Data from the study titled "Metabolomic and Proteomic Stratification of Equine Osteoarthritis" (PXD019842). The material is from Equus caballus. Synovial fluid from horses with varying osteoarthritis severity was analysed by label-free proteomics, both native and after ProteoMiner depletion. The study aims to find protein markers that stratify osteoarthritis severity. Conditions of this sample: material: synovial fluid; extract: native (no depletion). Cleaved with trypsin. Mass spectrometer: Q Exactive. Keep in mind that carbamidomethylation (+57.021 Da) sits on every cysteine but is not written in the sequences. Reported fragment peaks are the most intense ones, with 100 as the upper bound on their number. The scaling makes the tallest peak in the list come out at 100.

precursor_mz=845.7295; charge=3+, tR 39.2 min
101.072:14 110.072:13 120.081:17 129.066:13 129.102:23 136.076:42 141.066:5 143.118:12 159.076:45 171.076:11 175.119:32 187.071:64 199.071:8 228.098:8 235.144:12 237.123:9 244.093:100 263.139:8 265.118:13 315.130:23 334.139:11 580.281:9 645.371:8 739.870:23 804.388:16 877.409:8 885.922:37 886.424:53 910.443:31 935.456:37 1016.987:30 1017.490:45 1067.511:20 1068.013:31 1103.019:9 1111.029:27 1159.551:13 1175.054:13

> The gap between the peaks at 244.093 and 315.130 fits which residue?
Difference 71.037, in line with alanine (A) (residue mass 71.037).

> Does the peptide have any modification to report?
The answer is no.

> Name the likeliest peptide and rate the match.
* DAGASTYVYEFQHRPSFSSVMR - 99%

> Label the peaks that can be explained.
101.07 -> immonium Q; 110.07 -> immonium H; 120.08 -> immonium F; 129.07 -> internal AG; 136.08 -> immonium Y; 159.08 -> a2; 175.12 -> y1; 187.07 -> b2; 235.14 -> internal YV-CO; 237.12 -> internal TY-CO; 244.09 -> b3; 263.14 -> internal YV; 265.12 -> internal TY; 315.13 -> b4; 739.87 -> y12++; 804.39 -> y13++; 877.41 -> y14-NH3++; 885.92 -> y14++; 886.42 -> y14++ iso1; 910.44 -> y8; 935.46 -> y15++; 1016.99 -> y16++; 1017.49 -> y16++ iso1; 1067.51 -> y17++; 1068.01 -> y17++ iso1; 1111.03 -> y18++; 1175.05 -> y20++